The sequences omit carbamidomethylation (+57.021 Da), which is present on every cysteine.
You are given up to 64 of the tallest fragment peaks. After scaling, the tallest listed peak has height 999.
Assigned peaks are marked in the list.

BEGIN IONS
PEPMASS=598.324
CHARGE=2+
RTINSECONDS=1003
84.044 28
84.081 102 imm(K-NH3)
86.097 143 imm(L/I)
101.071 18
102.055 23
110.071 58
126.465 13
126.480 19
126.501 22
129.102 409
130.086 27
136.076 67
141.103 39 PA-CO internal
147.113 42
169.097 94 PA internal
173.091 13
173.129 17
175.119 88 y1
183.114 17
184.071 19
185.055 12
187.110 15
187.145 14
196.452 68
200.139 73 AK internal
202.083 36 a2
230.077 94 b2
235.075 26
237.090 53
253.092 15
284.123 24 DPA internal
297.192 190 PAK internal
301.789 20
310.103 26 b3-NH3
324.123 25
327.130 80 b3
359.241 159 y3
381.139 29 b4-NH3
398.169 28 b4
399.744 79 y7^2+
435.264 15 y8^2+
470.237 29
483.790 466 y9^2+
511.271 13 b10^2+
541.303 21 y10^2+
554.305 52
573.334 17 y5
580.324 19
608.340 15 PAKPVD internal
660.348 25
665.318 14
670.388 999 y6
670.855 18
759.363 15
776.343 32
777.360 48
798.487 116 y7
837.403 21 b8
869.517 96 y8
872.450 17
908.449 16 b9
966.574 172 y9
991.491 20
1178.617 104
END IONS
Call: NDPAKPVDALR
Estimated probability: 0.99
Modified residues: none; Elemental formula: C51H86N16O17; Monoisotopic mass: 1194.6357 Da; Cleavages seen: 9 of 10; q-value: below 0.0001; From protein: Uncharacterized protein (SMACR_00362, A0A8S8ZJA0); Residues: 373-383; Species: Sordaria macrospora; Order not shown by the fragments: V7-D8

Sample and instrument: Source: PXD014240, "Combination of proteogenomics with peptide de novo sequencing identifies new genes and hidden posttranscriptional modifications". Source species: Sordaria macrospora. Conditions of this sample: strain: R19027 (wild type); genotype: wild type; genome: PRJNA391581; material: mycelium; time: 7 days; medium: BMM liquid medium; method: trypsin digestion, pH 8. Proteins were proteolysed with trypsin.